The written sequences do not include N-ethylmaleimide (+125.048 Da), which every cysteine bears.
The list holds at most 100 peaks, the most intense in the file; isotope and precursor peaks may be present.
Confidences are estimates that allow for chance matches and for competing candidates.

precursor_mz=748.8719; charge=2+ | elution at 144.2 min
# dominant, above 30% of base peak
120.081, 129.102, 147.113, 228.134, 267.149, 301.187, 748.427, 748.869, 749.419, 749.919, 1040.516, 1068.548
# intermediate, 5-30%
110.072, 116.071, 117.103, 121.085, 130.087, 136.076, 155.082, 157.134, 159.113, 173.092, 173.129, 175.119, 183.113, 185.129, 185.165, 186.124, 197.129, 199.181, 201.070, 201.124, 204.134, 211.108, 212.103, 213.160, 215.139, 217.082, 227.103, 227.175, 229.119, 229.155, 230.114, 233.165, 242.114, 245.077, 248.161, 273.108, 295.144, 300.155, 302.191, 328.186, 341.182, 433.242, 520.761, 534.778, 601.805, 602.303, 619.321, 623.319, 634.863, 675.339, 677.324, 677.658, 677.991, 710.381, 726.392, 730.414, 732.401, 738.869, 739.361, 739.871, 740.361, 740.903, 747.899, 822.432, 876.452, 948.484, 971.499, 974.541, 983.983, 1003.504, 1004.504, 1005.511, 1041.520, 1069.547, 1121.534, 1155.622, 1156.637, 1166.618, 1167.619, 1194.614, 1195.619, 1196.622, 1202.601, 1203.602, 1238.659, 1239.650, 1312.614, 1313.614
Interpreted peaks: y1 (147.113) | y2 (248.161) | y4 (433.242) | y5 (619.321) | y6 (732.401) | y8 (974.541) | y9 (1202.601) | y9(2+) (601.805) | y10(2+) (675.339) | b2 (295.144) | y1-H2O (129.102) | y1-NH3 (130.087) | y3-H2O (301.187) | a2 (267.149) | p(2+) (748.869) | Imm-F (120.081) | Imm-F 13C (121.085) | y3-H2O 13C (302.191) | y9(2+) 13C (602.303) | y9 13C (1203.602)
Sequence: FFCNKLWNATK (prob. 99%)
PTMs: only the fixed ones
Formula: C71H101N17O17S
Error: +0.7 ppm
Explained intensity: 29%
Residues the ladder does not order: N4-K5, N8-A9

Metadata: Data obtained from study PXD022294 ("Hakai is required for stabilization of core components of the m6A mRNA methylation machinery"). Biological source: Drosophila melanogaster. Recorded for this sample: strain: S2R+; material: cells; genotype: control knockdown (lacZ dsRNA). The proteins had been digested by trypsin. Fragmentation was carried out by HCD, with Q Exactive Plus as the instrument.